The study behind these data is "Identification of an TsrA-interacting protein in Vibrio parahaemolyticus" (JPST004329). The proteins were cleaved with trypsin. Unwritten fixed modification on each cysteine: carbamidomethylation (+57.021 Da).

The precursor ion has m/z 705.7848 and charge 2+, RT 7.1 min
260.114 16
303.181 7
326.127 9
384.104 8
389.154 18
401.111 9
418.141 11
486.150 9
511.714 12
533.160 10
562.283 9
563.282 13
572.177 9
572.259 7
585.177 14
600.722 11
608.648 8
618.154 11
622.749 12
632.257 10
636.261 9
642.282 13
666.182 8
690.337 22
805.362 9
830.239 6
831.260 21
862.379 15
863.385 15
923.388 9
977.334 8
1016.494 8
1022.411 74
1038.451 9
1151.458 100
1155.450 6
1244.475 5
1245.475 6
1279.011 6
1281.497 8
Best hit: MQECGDQMQQR (0.99)
PTMs: only the fixed ones | Molecular formula: C52H87N19O21S3 | Intensity explained: 55% | Bond coverage: 7 of 10 | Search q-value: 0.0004 | Residues the ladder does not order: M1-Q2, M8-Q9, Q10-R11
Peak identities: 303.181 (y2), 389.154 (b3), 418.141 (internal QEC), 511.714 (y8++), 562.283 (y4), 690.337 (y5), 805.362 (y6), 831.260 (b7-H2O), 862.379 (y7), 863.385 (y7 isotope), 1022.411 (y8), 1151.458 (y9)